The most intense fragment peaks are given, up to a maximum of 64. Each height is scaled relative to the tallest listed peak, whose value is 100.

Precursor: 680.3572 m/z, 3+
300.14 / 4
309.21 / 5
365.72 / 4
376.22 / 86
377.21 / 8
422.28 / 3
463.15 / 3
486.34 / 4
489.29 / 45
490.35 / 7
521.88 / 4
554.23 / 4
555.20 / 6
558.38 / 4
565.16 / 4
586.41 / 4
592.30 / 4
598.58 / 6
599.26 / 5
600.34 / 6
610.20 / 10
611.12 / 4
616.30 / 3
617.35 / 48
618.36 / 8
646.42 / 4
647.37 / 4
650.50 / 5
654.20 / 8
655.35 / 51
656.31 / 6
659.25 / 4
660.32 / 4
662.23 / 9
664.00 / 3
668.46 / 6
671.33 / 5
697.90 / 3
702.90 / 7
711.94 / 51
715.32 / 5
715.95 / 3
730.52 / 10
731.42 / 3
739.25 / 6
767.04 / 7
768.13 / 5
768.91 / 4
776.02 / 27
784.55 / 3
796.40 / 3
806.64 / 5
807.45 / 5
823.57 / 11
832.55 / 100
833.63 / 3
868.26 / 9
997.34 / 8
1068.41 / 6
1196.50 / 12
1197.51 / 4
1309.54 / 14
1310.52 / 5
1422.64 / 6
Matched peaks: 309.21 is y3++ | 365.72 is y4++ | 376.22 is y1+ | 377.21 is y1+ isotope | 422.28 is y5++ | 463.15 is b4+ | 486.34 is y6++ | 489.29 is y2+ | 490.35 is y2+ isotope | 521.88 is y7++ | 586.41 is y8++ | 592.30 is b5-H2O+ | 600.34 is y3-NH3+ | 610.20 is b5+ | 611.12 is b5+ isotope | 617.35 is y3+ | 618.36 is y3+ isotope | 655.35 is b11++ | 711.94 is b12++ | 715.32 is y10++ | 730.52 is y4+ | 731.42 is y4+ isotope | 739.25 is b6+ | 776.02 is b13++ | 823.57 is b14-H2O++ | 832.55 is b14++ | 868.26 is b7+ | 997.34 is b8+ | 1068.41 is b9+ | 1196.50 is b10+ | 1197.51 is b10+ isotope | 1309.54 is b11+ | 1310.52 is b11+ isotope | 1422.64 is b12+
Best candidate: VDM[+15.9949]TFEEEAQLLQLK[+229.1629]
Match probability: 0.99
Other possibilities: nothing close
Mods: oxidation on M3 and a TMT 6/10/11-plex tag on K15
Chemical formula: C87[13C]4H148N19[15N]O30S
Calculated monoisotopic mass: 2038.0495 Da
Explained intensity: 80%
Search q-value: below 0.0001
Source protein: Peptidyl-prolyl cis-trans isomerase FKBP8 (FKBP8, Q14318)
Species: Homo sapiens
Neutral mass: 2038.050 Da
Residues whose order the peaks leave open: V1-T4

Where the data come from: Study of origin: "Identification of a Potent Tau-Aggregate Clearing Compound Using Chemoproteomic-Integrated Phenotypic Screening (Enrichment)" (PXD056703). Organism(s): Homo sapiens. Recorded for this sample: strain: SH-SY5Y; material: cell lysate; extract: streptavidin enrichment of probe-labelled proteins. Proteins were digested with trypsin. How were the spectra acquired? On Orbitrap Fusion Lumos, using CID. The fragment scans are low resolution (about ±0.5 m/z).